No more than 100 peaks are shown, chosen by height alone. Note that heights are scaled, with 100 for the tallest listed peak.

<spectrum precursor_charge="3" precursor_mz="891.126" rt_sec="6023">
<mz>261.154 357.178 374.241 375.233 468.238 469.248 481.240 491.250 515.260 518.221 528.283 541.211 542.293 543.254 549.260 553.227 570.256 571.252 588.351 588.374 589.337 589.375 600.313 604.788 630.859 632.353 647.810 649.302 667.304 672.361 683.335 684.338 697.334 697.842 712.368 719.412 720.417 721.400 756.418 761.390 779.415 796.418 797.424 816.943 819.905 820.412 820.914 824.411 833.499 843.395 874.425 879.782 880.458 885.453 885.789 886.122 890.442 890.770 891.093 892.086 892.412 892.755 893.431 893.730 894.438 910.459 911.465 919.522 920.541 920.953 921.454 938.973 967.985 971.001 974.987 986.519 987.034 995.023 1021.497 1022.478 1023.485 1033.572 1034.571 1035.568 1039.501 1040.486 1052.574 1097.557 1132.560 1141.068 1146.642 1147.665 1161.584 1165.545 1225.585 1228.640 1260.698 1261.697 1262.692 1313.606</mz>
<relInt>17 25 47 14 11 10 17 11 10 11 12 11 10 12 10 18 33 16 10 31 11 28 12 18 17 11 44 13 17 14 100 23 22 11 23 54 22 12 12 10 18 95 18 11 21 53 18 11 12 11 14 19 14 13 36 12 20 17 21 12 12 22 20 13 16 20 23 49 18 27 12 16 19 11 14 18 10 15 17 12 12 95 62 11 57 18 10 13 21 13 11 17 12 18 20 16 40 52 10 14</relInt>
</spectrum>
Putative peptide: QSPQEILNEWSVNLNSLMTIINK, 99%
Modified residues: none
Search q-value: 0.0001
Neutral mass: 2670.356 Da
Order not fixed by the main ion series: Q1-S2, P3-E5, S11-V12, S16-L17, T19-I20, N22-K23
Fragment matches:
* 261.154 = y2
* 374.241 = y3
* 588.374 = y5
* 719.412 = y6
* 919.522 = y8
* 1033.572 = y9
* 1146.642 = y10
* 1260.698 = y11
* 630.859 = y11++
* 816.943 = y14++
* 995.023 = y17++
* 1228.640 = y21++
* 570.256 = b5
* 683.335 = b6
* 796.418 = b7
* 910.459 = b8
* 1039.501 = b9
* 1225.585 = b10
* 986.519 = y17-NH3++
* 553.227 = b5-NH3
* 893.431 = b8-NH3
* 1021.497 = b9-H2O
* 1022.478 = b9-NH3
* 885.453 = precursor-NH3+++
* 357.178 = internal LNE
* 543.254 = internal LNEW
* 684.338 = b6 iso1
* 720.417 = y6 iso1
* 797.424 = b7 iso1
* 885.789 = precursor-NH3+++ iso1
* 886.122 = precursor-NH3+++ iso2
* 894.438 = b8-NH3 iso1
* 911.465 = b8 iso1
* 1023.485 = b9-NH3 iso1
* 1034.571 = y9 iso1
* 1035.568 = y9 iso2
* 1261.697 = y11 iso1
* 1262.692 = y11 iso2

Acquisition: Biological source: Adineta vaga. The sample: material: whole animal soluble protein extract. The digestion used trypsin. Instrument used: timsTOF Pro.